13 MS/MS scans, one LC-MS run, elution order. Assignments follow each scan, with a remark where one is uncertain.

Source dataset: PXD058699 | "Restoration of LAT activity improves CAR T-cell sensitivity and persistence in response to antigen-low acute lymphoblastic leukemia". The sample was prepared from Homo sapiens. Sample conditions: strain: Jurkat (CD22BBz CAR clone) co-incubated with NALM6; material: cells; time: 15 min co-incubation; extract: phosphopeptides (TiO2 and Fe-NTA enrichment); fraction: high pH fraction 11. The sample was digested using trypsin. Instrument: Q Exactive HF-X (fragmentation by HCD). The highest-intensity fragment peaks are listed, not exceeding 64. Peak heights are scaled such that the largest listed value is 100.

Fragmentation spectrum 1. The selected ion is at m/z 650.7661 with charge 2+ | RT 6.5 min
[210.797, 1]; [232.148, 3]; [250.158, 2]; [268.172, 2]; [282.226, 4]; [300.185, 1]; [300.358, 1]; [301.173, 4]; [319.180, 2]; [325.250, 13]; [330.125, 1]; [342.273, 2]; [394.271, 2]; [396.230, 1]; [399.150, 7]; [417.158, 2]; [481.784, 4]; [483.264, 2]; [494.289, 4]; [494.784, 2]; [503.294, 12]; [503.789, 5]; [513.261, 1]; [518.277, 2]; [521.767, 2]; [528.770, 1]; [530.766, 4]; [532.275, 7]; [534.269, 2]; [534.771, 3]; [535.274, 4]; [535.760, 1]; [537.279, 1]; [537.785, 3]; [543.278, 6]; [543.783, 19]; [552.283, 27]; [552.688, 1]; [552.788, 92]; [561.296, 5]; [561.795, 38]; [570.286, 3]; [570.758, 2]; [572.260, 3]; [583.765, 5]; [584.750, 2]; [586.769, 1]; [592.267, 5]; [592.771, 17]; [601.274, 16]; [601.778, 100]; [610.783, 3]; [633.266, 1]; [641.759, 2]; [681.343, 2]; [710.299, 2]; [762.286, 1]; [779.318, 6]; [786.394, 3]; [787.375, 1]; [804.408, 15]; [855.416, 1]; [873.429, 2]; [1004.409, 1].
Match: S[Phospho]R[Label:13C(6)]S[Phospho]PHSSQSR[Label:13C(6)], near certain
Identified fragments:
prec-H3PO4++ 601.778
y5-H2O 552.283
y7 804.408
b3-H3PO4 399.150
y7-H2O 786.394
b2-H3PO4 232.148
y2-H2O 250.158
y9-H3PO4++ 518.277
y8-H3PO4 873.429
prec-H2O++ 641.759
y4 483.264
y2 268.172
b5-H3PO4 633.266
b2 330.125
y3 396.230
y7-NH3 787.375

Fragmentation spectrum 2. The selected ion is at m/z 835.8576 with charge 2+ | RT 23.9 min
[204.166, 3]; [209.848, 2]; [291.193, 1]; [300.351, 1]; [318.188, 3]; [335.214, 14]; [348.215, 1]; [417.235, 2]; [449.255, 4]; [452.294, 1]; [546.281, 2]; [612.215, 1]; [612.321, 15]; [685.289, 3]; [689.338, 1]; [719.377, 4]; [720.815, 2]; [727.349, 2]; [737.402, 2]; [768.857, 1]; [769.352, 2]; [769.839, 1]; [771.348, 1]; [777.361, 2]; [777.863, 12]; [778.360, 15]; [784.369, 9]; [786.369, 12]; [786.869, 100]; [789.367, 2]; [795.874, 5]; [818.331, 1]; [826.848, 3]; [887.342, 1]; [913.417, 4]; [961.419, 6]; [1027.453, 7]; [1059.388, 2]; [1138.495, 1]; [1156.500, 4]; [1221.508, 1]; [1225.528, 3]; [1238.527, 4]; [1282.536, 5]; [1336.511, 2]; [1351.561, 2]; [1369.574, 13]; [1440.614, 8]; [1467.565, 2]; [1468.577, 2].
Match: K[Label:2H(4)]ASGS[Phospho]ENEGDYNPGR[Label:13C(6)], near certain
Identified fragments:
prec-H3PO4++ 786.869
y5 612.321
y3 335.214
y13-H3PO4 1369.574
y7 784.369
y14-H3PO4 1440.614
y9 1027.453
b10-H3PO4 961.419
y12-H3PO4 1282.536
y4 449.255
y10 1156.500
y8 913.417
b12-H3PO4 1238.527
prec-H2O++ 826.848
y11-H3PO4 1225.528
b2 204.166
y3-NH3 318.188
y13-H3PO4++ 685.289
b10 1059.388
b8-H3PO4 789.367
b12 1336.511
y6 727.349
b6-H3PO4 546.281
y14-H3PO4++ 720.815
y13 iso1 1468.577
b5-H3PO4 417.235
y13 1467.565
b4 348.215
b3 291.193
y10-H2O 1138.495
b8 887.342

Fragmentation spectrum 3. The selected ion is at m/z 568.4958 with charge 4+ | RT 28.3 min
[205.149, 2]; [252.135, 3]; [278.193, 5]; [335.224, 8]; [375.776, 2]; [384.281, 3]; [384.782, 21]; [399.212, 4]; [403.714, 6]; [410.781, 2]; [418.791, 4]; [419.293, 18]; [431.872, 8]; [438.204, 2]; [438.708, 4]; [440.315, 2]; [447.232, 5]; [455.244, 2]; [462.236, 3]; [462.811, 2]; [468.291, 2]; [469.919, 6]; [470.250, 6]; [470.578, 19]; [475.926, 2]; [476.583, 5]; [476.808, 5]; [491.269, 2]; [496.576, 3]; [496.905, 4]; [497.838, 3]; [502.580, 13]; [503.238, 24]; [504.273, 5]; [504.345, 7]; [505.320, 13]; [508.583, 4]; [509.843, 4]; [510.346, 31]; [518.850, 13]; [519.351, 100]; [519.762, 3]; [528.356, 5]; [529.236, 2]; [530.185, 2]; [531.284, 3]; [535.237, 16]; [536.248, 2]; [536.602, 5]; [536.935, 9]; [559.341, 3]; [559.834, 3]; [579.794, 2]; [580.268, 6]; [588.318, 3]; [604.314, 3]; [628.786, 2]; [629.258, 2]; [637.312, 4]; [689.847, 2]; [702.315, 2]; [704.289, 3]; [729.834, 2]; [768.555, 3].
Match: unknown

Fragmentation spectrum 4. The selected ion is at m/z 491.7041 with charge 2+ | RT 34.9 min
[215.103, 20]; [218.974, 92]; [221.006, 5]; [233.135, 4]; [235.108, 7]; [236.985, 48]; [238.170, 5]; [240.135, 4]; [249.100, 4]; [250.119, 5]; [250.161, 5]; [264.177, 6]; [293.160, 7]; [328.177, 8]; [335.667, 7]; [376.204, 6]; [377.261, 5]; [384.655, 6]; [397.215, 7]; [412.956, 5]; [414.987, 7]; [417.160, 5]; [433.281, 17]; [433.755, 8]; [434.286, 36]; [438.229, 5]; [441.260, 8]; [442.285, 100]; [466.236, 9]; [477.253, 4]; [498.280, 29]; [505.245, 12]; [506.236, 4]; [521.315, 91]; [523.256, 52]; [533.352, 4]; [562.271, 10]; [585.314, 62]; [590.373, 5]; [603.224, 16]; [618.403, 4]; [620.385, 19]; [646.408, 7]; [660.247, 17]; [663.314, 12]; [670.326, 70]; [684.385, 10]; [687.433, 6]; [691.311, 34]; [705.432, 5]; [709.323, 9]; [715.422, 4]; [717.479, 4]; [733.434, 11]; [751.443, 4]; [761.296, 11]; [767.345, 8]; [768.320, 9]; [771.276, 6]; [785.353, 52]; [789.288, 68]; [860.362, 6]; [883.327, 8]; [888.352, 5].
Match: VDFGS[Phospho]SER[Label:13C(6)], very likely; or VDFGSS[Phospho]ER[Label:13C(6)], long shot
Localization is not certain.
Identified fragments under the best match:
y6-H3PO4 670.326
y7-H3PO4 785.353
y5-H3PO4 523.256
b2 215.103
y5-H2O 603.224
y4-H3PO4 466.236
y7 883.327
y2-NH3 293.160
y6-H3PO4++ 335.667
y3 397.215
y6++ 384.655

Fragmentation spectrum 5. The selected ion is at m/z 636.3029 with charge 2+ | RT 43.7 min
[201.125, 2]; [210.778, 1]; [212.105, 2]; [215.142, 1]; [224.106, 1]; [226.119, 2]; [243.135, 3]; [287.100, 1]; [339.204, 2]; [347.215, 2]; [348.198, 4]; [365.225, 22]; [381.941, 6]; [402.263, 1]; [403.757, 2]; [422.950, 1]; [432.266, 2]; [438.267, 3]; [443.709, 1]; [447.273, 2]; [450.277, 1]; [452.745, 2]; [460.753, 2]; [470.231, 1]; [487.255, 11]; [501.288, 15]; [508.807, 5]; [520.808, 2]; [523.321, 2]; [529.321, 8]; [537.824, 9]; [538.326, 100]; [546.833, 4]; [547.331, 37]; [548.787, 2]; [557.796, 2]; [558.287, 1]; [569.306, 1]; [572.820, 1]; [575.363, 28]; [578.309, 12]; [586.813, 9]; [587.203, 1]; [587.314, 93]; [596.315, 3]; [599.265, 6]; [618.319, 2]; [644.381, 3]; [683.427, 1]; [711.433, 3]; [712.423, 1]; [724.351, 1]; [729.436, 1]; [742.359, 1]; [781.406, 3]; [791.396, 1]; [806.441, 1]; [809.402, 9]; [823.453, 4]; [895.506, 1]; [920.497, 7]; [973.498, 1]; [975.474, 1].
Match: SLS[Phospho]R[Label:13C(6)]S[Phospho]PLPSR[Label:13C(6)], very likely
Identified fragments:
prec-H3PO4++ 587.314
y5 575.363
y3 365.225
y8-H3PO4++ 487.255
b7-H3PO4 809.402
b5-H3PO4 599.265
y3-NH3 348.198
y6-H3PO4 644.381
y7++ 452.745
b4-H3PO4 432.266
b2 201.125
y3-H2O 347.215
y7-H3PO4++ 403.757
y6-H2O 724.351
y6 742.359
y8-H3PO4 973.498

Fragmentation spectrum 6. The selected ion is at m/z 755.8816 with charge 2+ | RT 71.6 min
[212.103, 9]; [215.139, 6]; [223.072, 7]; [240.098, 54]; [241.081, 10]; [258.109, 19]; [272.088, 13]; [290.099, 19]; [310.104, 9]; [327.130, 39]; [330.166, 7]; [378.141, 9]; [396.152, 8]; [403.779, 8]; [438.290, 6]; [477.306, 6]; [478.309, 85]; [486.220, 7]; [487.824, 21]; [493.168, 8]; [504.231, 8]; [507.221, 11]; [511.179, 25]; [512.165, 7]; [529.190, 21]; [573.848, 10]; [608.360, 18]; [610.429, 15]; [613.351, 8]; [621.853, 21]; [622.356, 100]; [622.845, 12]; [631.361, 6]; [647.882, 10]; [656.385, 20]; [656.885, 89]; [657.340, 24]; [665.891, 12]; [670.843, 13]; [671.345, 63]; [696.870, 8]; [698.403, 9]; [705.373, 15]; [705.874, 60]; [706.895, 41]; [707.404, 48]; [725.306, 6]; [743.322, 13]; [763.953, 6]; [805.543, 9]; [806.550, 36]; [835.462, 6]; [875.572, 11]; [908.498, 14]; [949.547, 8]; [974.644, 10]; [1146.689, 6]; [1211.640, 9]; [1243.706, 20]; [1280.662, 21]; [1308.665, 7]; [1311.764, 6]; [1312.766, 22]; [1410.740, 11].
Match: K[Label:2H(4)]S[Phospho]FDASDTLALPR[Label:13C(6)], toss-up
Identified fragments:
prec-H3PO4++ 706.895
y12-H3PO4 1280.662
y11 1211.640
y9 949.547

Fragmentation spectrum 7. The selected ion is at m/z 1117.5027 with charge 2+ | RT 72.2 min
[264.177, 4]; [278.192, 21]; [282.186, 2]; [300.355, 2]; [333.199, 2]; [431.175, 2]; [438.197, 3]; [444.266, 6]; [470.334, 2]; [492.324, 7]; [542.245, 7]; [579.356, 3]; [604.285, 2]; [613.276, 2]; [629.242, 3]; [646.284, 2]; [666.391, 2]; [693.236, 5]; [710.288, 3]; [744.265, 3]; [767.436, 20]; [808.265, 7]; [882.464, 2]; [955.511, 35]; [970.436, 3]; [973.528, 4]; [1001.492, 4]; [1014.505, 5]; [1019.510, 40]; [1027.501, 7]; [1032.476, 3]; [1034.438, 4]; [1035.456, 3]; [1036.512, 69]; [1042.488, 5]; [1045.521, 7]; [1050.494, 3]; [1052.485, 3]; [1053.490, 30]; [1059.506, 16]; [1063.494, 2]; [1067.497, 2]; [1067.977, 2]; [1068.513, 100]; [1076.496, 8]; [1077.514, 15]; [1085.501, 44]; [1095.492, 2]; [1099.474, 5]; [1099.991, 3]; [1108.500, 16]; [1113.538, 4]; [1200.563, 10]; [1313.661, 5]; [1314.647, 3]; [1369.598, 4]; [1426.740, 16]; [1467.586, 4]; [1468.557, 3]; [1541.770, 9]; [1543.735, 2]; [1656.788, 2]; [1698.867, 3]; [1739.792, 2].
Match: TR[Label:13C(6)]S[Phospho]M[Oxidation]DDLLSAC[Carbamidomethyl]DTSSPLTR[Label:13C(6)], very likely; or T[Phospho]R[Label:13C(6)]SM[Oxidation]DDLLSAC[Carbamidomethyl]DTSSPLTR[Label:13C(6)], long shot
Localization is not certain.
Identified fragments under the best match:
prec-H3PO4++ 1068.513
prec-CH4SO++ 1085.501
y7 767.436
y13 1426.740
prec-H2O++ 1108.500
y11 1200.563
y14 1541.770
b6 808.265
y4 492.324
b5 693.236
y12 1313.661
y9 1042.488
b2 264.177
b12 1467.586
b8 1034.438
y10 1113.538
b12-H3PO4 1369.598
b8-CH4SO 970.436
b6-H3PO4 710.288
b5-CH4SO 629.242
y5 579.356
b6-CH4SO 744.265
y15 1656.788
b3 431.175
y8 882.464
b3-H3PO4 333.199
y2 282.186
y6 666.391

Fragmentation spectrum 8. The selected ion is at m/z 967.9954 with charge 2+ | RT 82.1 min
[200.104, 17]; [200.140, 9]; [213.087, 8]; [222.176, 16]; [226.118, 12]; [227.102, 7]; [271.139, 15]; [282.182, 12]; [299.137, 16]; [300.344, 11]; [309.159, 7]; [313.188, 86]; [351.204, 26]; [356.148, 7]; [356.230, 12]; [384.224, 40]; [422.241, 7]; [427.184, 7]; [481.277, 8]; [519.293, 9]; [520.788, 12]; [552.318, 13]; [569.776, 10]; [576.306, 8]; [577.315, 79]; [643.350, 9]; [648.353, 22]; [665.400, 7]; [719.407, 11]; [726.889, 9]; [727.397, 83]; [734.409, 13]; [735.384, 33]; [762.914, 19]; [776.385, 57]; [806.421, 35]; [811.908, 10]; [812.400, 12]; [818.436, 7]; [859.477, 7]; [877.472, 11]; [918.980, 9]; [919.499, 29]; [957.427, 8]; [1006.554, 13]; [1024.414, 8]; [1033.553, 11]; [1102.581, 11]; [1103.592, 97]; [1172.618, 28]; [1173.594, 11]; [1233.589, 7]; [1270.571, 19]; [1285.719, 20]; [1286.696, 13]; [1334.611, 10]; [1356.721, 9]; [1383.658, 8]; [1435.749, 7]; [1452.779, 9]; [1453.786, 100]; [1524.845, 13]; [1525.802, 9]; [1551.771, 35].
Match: QAIAPALPT[Phospho]Y[Phospho]HLWK[Label:2H(4)]R[Label:13C(6)], long shot
Identified fragments:
y11-H3PO4 1453.786
b3 313.188
y11-H3PO4++ 727.397
y11++ 776.385
b4 384.224
y11 1551.771
y8-H3PO4 1172.618
y12-H3PO4++ 762.914
y8 1270.571
b2 200.104
b6 552.318
a4 356.230
int(IAP) 282.182
y12++ 811.908
y9-H3PO4++ 643.350
y10-H3PO4 1356.721
y9 1383.658
b5 481.277
b7 665.400

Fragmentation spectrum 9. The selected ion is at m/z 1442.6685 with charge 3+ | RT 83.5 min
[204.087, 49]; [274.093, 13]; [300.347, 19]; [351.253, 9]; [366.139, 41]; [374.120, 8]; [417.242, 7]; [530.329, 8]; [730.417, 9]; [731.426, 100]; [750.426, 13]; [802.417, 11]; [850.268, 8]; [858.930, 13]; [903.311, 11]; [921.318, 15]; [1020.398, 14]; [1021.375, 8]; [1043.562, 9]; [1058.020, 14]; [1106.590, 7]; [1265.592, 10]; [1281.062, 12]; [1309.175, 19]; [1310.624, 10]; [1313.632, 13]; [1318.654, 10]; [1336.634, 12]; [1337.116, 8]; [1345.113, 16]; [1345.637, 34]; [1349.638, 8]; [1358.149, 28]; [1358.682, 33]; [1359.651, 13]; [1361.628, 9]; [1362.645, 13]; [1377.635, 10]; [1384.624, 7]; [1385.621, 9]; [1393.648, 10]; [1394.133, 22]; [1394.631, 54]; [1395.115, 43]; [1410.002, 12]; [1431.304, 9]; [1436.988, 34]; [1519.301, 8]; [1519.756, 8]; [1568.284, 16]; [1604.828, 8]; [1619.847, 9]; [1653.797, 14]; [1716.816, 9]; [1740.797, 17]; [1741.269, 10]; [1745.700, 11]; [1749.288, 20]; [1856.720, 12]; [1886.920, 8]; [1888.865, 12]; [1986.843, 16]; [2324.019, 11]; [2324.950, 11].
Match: EDEMTDEAVGDSAEK[Label:2H(4)]PPTFASPETAPEVETS[Phospho]R[Label:13C(6)]TPPGESIK[Label:2H(4)], long shot; or EDEMTDEAVGDSAEK[Label:2H(4)]PPTFASPETAPEVETSR[Label:13C(6)]T[Phospho]PPGESIK[Label:2H(4)], long shot; or EDEMTDEAVGDSAEK[Label:2H(4)]PPTFASPETAPEVET[Phospho]SR[Label:13C(6)]TPPGESIK[Label:2H(4)], long shot
Localization is not certain.
Identified fragments under the best match:
y7 731.426
prec-NH3+++ 1436.988
y25++ 1358.149
b33-H3PO4++ 1749.288
y25-H3PO4++ 1309.175
b26-H2O++ 1345.113
b8 921.318
y31++ 1653.797
b9 1020.398
y19++ 1058.020
y15++ 858.930
prec-H3PO4+++ 1410.002
b8-H2O 903.311
y15 1716.816
y3 351.253
y31-H3PO4++ 1604.828
b3 374.120
y25-NH3++ 1349.638
b7 850.268

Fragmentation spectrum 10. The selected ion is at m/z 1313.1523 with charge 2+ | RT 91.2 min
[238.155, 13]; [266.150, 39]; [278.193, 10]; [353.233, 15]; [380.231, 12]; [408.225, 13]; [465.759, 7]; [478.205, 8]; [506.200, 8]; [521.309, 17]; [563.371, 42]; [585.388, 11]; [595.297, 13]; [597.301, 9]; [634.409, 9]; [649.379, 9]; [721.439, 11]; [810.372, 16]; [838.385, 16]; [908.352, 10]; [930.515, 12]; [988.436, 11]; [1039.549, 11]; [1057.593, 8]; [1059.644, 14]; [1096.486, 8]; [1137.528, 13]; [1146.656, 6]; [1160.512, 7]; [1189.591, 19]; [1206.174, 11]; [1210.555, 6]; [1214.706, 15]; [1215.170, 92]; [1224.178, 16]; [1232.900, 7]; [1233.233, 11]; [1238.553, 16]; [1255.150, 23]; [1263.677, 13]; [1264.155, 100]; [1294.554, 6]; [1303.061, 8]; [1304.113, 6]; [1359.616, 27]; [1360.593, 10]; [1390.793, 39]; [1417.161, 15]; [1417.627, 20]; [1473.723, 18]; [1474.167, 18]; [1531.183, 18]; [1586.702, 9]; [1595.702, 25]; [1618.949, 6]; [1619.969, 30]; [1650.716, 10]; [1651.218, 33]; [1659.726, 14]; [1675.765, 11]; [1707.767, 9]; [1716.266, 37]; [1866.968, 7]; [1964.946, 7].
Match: T[Phospho]GQAGSLSGS[Phospho]PK[Label:2H(4)]PFSPQLSAPITTK[Label:2H(4)], likely; or T[Phospho]GQAGSLS[Phospho]GSPK[Label:2H(4)]PFSPQLSAPITTK[Label:2H(4)], long shot
Localization is not certain.
Identified fragments under the best match:
prec-H3PO4++ 1264.155
y5 563.371
y13 1390.793
y15 1619.969
y3 353.233
y10 1059.644
b12-H3PO4 1137.528
y7 721.439
b10-H3PO4 908.352
b7-H3PO4 597.301
y6 634.409
b20-H3PO4 1964.946
y11 1146.656

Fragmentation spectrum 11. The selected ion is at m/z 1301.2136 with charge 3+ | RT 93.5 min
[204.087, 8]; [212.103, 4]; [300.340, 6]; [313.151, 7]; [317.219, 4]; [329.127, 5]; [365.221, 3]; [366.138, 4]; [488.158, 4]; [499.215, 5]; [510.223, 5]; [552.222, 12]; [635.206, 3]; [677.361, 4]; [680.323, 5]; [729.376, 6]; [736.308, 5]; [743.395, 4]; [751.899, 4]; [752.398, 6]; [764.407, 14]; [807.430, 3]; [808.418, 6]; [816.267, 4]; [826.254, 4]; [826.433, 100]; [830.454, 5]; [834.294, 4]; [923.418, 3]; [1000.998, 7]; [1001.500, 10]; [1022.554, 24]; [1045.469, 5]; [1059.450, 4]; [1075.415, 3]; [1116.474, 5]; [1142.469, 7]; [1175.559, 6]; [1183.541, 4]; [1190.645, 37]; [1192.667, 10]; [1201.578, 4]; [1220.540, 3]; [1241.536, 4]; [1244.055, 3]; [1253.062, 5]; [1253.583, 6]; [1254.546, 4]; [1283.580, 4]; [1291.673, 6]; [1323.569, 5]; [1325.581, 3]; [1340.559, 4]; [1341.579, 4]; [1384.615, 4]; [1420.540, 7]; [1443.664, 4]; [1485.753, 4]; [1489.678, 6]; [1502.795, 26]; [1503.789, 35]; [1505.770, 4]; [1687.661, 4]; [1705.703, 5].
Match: MSQPGS[Phospho]PS[Phospho]PKT[Phospho]PTPST[Phospho]PGDTQPNTPAPVPPAEDGIK, long shot; or MSQPGS[Phospho]PS[Phospho]PKTPT[Phospho]PST[Phospho]PGDTQPNTPAPVPPAEDGIK, long shot; or MSQPGS[Phospho]PS[Phospho]PKT[Phospho]PT[Phospho]PSTPGDTQPNTPAPVPPAEDGIK, long shot; or MSQPGS[Phospho]PS[Phospho]PKT[Phospho]PTPS[Phospho]TPGDTQPNTPAPVPPAEDGIK, long shot
Localization is not certain.
Identified fragments under the best match:
y8 826.433
y12 1190.645
y15 iso1 1503.789
y15 1502.795
y10 1022.554
y20++ iso1 1001.500
int(SQP) 313.151
y20++ 1000.998
y15++ iso1 752.398
y8-H2O 808.418
y13 1291.673
y7 729.376
b3-H2O 329.127
int(PGDTQ) 499.215
int(PPAED) 510.223
int(PN) 212.103
y15-NH3++ 743.395
y15-NH3 1485.753
b8-H3PO4 834.294
y15++ 751.899
b10-H3PO4 1059.450
y3 317.219
y23++ 1183.541
int(PAPV) 365.221
int(PST[Phospho]PGD) 635.206

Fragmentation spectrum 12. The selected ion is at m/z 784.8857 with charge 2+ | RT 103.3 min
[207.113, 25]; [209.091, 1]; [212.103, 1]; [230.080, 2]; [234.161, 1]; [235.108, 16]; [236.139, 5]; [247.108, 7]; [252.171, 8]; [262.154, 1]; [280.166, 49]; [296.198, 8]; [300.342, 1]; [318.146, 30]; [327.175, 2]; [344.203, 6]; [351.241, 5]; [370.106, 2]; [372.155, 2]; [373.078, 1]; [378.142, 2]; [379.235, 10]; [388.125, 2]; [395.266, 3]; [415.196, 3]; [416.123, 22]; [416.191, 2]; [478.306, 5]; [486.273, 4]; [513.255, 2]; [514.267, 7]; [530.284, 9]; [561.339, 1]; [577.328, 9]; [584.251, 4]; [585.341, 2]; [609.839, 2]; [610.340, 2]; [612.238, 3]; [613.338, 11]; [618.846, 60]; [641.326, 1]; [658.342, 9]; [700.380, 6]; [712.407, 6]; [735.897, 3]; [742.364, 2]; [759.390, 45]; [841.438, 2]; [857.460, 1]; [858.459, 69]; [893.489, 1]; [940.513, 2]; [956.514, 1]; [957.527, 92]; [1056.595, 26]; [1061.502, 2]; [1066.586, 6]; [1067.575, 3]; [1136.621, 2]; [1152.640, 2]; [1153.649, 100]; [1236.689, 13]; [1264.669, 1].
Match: AYT[Phospho]PVVVTQWYR[Label:13C(6)], near certain
Identified fragments:
y9 1153.649
y7 957.527
y6 858.459
y10-H3PO4++ 618.846
y5 759.390
b3-H3PO4 318.146
y8 1056.595
a2 207.113
b3 416.123
b2 235.108
y10-H3PO4 1236.689
b6-H3PO4 613.338
y4 658.342
y3 530.284
y9++ 577.328
int(PVV) 296.198
b5-H3PO4 514.267
y11-H3PO4++ 700.380
y2 344.203
b7-H3PO4 712.407
prec-H3PO4++ 735.897
int(PVVV) 395.266
b4-H3PO4 415.196
y9-NH3 1136.621
y2-NH3 327.175
y3-NH3 513.255
y5-NH3 742.364
y6-NH3 841.438
a3 388.125
int(TQW) 416.191
int(T[Phospho]PV) 378.142

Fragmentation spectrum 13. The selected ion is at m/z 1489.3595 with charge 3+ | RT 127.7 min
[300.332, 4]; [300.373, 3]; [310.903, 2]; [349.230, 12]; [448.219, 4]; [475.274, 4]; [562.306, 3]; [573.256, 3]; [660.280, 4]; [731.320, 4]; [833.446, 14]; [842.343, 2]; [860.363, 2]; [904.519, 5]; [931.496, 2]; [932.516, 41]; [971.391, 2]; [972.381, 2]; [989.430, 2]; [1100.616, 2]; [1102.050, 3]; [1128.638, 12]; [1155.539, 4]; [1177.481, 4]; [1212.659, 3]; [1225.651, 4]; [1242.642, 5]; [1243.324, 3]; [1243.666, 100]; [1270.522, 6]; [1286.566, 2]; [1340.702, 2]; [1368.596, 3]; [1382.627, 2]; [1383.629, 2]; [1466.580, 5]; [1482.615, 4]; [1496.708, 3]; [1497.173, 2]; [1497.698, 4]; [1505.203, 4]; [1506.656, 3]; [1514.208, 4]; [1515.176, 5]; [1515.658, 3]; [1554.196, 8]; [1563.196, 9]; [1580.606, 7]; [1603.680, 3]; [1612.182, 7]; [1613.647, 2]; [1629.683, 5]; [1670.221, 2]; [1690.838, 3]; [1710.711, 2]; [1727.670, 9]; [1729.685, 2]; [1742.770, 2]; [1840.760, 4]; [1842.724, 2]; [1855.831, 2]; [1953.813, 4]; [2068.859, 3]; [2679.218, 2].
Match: R[Label:13C(6)]GLEELEVPVDPPPSS[Phospho]PAQEALDLLFNC[Carbamidomethyl]ESTEEASGS[Phospho]PAR[Label:13C(6)], likely; or R[Label:13C(6)]GLEELEVPVDPPPS[Phospho]SPAQEALDLLFNC[Carbamidomethyl]ESTEEASGS[Phospho]PAR[Label:13C(6)], long shot
Localization is not certain.
Identified fragments under the best match:
b11 1243.666
b8 932.516
b7 833.446
y3 349.230
b10 1128.638
y15 1727.670
y29-H3PO4++ 1563.196
y29++ 1612.182
y14 1580.606
y15-H3PO4 1629.683
y13 1466.580
a8 904.519
y6 660.280
y5-H3PO4 475.274
y11 1177.481
y7 731.320
y14-H3PO4 1482.615
y17 1953.813
y16 1840.760
b11-H2O 1225.651
y18 2068.859
y6-H3PO4 562.306
y5 573.256
y29-NH3++ 1603.680
y13-H3PO4 1368.596
y31-NH3++ 1710.711
y9-H2O 971.391
b12 1340.702
y8-H2O 842.343
y8 860.363
y9-NH3 972.381
y16-H3PO4 1742.770